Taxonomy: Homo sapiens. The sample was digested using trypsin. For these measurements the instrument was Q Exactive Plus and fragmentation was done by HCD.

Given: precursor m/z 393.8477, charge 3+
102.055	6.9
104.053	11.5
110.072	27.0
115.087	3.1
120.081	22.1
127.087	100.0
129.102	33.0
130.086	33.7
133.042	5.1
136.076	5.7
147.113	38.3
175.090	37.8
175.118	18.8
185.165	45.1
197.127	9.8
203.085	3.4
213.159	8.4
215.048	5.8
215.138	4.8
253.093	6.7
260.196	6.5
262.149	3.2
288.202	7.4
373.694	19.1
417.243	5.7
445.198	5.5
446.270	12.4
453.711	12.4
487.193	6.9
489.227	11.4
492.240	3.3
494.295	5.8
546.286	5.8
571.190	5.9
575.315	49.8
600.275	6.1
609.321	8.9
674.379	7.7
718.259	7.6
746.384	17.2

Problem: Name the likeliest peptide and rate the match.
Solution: AMAC[+57.0215]HDSFLK (prob. 99%)

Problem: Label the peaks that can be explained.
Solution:
* 104.053 = immonium M
* 110.072 = immonium H
* 120.081 = immonium F
* 129.102 = y1-H2O
* 130.086 = y1-NH3
* 133.042 = immonium C(cam)
* 147.113 = y1
* 175.090 = a2
* 203.085 = b2
* 253.093 = internal-HD
* 260.196 = y2
* 373.694 = y6++
* 445.198 = y7-NH3++
* 453.711 = y7++
* 487.193 = internal-HDSF
* 489.227 = y8++
* 494.295 = y4
* 609.321 = y5
* 746.384 = y6

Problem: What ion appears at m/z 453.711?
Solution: The signal at m/z 453.711 corresponds to y7++, namely the last 7 residues (CHDSFLK), charge 2+.